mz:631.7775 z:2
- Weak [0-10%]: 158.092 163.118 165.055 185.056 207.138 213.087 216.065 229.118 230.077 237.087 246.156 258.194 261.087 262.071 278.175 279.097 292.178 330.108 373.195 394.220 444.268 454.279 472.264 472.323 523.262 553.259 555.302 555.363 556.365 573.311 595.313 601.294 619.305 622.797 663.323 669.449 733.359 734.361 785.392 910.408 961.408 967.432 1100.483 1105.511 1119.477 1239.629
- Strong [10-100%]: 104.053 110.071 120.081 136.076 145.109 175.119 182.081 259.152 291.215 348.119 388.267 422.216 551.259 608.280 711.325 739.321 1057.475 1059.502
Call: [iTRAQ4plex]-NYEGMIDNY - 0.99
Mods: an iTRAQ 4-plex tag on the N-terminus; Theoretical neutral mass: 1261.5407 Da; Precursor mass error: -0.2 ppm; Share of listed intensity explained: 50%; Source protein: Outer dense fiber protein 2 (Odf2, A3KGV1); Location: 538-546; Organism: Mus musculus; Neutral mass: 1261.540 Da; Termini: one end was not made by the enzyme; Stretches of unproven order: I6-D7
Assignments:
  104.053 imm. M
  136.076 imm. Y
  145.109 tag ion
  182.081 y1
  229.118 ID internal
  230.077 DN internal
  259.152 b1
  279.097 y2-NH3
  394.220 a2
  422.216 b2
  523.262 a3
  551.259 b3
  608.280 b4
  711.325 a5
  739.321 b5
  967.432 b7

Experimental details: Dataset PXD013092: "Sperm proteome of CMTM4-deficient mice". Organism of origin: Mus musculus. Sample details: material: sperm; itraq mix: Cmtm4 knockout and wild type. enzyme=trypsin. The instrument in this experiment was Q Exactive.